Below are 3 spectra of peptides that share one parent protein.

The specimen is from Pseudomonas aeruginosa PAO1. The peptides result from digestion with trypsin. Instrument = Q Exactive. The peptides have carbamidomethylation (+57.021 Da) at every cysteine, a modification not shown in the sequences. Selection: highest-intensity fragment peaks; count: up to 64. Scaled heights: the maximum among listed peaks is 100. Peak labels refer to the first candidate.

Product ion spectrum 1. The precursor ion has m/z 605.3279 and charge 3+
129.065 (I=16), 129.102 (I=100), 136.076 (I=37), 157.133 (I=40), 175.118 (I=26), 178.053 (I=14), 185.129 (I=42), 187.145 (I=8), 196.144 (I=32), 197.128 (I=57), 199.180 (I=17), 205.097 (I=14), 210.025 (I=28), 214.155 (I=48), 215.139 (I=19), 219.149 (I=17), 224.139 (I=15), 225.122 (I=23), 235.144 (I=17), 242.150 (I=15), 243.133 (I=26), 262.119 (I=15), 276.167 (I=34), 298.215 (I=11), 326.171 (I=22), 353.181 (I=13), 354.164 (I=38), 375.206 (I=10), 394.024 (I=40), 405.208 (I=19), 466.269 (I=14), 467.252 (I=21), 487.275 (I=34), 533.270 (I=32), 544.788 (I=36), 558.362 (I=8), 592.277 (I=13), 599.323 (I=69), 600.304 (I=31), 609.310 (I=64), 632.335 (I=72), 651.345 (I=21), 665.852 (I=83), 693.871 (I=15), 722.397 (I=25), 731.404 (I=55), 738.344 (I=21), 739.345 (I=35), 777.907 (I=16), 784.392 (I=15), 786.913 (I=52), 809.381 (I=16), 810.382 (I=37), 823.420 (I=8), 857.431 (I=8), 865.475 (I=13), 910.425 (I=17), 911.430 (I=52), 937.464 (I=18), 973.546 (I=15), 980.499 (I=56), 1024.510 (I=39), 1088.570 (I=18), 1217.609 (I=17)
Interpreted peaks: y1 +R (175.118); y2 +T (276.167); y3 +E (405.208); y4 +Q (533.270); y5 +V (632.335); y6 +V (731.404); y9 +GGK (973.546); y9(2+) (487.275); y10 +D (1088.570); y10(2+) (544.788); y11 +E (1217.609); y11(2+) (609.310); y12(2+) +I (665.852); y13(2+) +L (722.397); y14(2+) +E (786.913); b2 +QI (242.150); y11-H2O(2+) (600.304); y14-H2O(2+) (777.907); b2-H2O (224.139); b2-NH3 (225.122); b3-H2O (353.181); b3-NH3 (354.164); b4-H2O (466.269); b4-NH3 (467.252); b7-H2O (823.420); b9-H2O (937.464); a2 (214.155); precursor-H2O(3+) (599.323); internal-IE-CO (215.139); internal-IE (243.133)
What it could be:
1) QIELIEDGGKVVQETR, secure, 99%
Further peaks fit a co-eluting peptide: AILTAFADTER [z=2] - b2 (185.129); b3 (298.215); y6 (738.344); y7 (809.381); y8 (910.425)

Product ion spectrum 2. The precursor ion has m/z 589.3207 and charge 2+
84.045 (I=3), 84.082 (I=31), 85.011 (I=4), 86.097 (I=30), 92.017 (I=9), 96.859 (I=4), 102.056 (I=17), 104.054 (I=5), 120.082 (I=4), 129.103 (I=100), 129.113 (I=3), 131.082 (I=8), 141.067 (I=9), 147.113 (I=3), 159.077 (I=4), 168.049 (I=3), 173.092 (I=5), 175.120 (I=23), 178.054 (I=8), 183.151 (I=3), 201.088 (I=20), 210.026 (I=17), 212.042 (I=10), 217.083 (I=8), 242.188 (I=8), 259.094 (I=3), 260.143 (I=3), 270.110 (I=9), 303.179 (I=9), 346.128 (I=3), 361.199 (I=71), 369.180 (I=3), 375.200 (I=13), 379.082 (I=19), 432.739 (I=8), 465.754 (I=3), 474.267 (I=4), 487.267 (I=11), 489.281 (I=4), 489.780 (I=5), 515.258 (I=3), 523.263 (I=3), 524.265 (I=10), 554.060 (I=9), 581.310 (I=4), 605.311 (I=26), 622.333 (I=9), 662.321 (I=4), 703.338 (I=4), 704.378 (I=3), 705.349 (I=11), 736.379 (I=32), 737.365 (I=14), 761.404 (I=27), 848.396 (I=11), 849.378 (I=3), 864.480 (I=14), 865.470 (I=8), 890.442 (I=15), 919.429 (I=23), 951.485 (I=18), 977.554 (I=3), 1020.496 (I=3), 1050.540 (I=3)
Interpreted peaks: y1 +R (175.120); y4 +NSF (523.263); y5 +V (622.333); y6 +N (736.379); y7 +K (864.480); y7(2+) (432.739); y8 +I (977.554); y8(2+) (489.281); b2 +AE (201.088); y5-NH3 (605.311); a2 (173.092); imm(E-H2O) (84.045); imm(K-NH3) (84.082); imm(L/I) (86.097); imm(E) (102.056); imm(F) (120.082); imm(R) (129.113); y8(2+) M+1 (489.780)
What it could be:
1) AEIKNVNSFR, secure, 99%
Further peaks fit a co-eluting peptide: ASEEGVMVAER [z=2] - b2 (159.077); y3 (375.200); y4 (474.267); y6 (704.378); y7 (761.404); y8 (890.442)

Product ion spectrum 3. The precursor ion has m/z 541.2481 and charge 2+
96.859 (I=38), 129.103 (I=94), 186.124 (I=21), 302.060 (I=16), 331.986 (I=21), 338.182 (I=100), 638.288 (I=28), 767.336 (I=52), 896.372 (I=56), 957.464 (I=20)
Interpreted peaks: y2 +YR (338.182); y5 +AND (638.288); y6 +E (767.336); y7 +E (896.372); b2 +GK (186.124)
What it could be:
1) GKEEANDYR, secure, 99%

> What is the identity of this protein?
Aspartyl/glutamyl-tRNA(Asn/Gln) amidotransferase subunit B (gatB, Q9HVT7).

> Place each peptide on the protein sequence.
AEIKNVNSFR (212-221), QIELIEDGGKVVQETR (234-249), GKEEANDYR (263-271).

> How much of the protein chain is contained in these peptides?
35 of 481 residues (7%).